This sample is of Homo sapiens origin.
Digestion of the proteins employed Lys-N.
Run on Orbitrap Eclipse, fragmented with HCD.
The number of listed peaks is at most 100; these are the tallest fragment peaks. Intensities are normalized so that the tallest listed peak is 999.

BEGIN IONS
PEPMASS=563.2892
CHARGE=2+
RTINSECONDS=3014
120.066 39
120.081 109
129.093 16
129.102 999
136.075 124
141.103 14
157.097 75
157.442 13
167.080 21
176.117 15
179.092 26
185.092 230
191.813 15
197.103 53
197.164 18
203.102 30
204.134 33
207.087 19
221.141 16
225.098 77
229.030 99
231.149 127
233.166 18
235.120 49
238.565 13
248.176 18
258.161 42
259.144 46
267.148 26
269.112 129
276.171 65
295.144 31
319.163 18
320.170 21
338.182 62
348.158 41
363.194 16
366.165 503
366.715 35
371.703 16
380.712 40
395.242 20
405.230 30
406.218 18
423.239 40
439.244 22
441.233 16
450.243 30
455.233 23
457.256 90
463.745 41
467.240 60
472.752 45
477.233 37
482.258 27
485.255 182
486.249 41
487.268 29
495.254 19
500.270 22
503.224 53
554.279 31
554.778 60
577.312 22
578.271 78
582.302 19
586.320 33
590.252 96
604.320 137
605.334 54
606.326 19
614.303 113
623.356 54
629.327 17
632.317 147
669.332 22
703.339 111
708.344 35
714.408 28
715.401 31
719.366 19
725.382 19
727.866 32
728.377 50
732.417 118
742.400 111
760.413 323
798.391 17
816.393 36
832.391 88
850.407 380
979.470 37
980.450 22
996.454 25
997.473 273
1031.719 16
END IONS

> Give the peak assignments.
269.112 y2 +SY
366.165 y3 +P
503.224 y4 +H
590.252 y5 +S
703.339 y6 +L
850.407 y7 +F
997.473 y8 +F
276.171 b2 +KF
423.239 b3 +F
623.356 b5 +LS
760.413 b6 +H
380.712 b6(2+)
472.752 b8(2+) +PS
348.158 y3-H2O
832.391 y7-H2O
979.470 y8-H2O
258.161 b2-H2O
259.144 b2-NH3
405.230 b3-H2O
606.326 b5-NH3
742.400 b6-H2O
371.703 b6-H2O(2+)
463.745 b8-H2O(2+)
248.176 a2
395.242 a3
732.417 a6
554.279 parent-H2O(2+)
554.778 parent-NH3(2+)
157.097 internal PS-CO
167.080 internal PS-H2O
185.092 internal PS
197.103 internal SH-CO
207.087 internal SH-H2O
225.098 internal SH
235.120 internal HP
267.148 internal FF-CO
295.144 internal FF
320.170 internal LSH-H2O
338.182 internal LSH
120.081 imm F
136.075 imm Y

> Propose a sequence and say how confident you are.
KFFLSHPSY [99%]

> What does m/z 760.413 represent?
Peak at m/z 760.413, assigned b6: the first 6 residues (KFFLSH), charge 1+.